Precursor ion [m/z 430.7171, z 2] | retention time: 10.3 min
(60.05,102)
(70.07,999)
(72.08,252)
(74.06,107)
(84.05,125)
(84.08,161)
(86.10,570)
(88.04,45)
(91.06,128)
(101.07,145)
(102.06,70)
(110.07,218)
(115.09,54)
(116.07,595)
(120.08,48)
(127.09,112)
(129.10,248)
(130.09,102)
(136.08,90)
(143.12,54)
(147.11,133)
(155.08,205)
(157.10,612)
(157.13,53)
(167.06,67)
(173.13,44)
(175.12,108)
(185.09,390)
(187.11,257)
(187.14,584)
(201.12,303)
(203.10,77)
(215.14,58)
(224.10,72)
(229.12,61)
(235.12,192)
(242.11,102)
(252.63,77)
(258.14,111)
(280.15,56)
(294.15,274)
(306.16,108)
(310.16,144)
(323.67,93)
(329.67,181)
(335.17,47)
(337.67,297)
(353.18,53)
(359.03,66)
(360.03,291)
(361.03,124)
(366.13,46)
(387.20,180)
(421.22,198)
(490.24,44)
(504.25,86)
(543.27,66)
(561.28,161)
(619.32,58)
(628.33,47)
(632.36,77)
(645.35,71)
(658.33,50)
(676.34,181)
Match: SPGPTPHAP
Est. probability: 99%
Mods: none
Formula: C38H57N11O12
Theoretical neutral mass: 859.4188 Da
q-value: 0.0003
From protein: DUF4440 domain-containing protein (MXAN_3853, Q1D5N8)
Neutral mass: 859.420 Da
Residues the ladder does not order: P4-T5, P6-H7
Fragment assignments: 116.07 [y1], 187.11 [y2], 421.22 [y4], 619.32 [y6], 310.16 [y6++], 676.34 [y7], 387.20 [y8++], 185.09 [b2], 242.11 [b3], 337.67 [b7++], 306.16 [y3-H2O], 504.25 [y5-H2O], 252.63 [y5-H2O++], 658.33 [y7-H2O], 329.67 [y7-H2O++], 224.10 [b3-H2O], 60.05 [a1], 157.10 [a2], 127.09 [PG-CO internal], 155.08 [PG internal], 235.12 [PH internal], 353.18 [PGPT internal], 70.07 [Imm-P], 74.06 [Imm-T], 110.07 [Imm-H]

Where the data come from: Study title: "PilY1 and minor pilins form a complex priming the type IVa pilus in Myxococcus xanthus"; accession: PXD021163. Taxon: Myxococcus xanthus DK 1622. Sample conditions: strain: DK1622 derivative. The protease here was trypsin. Data were collected on Q Exactive.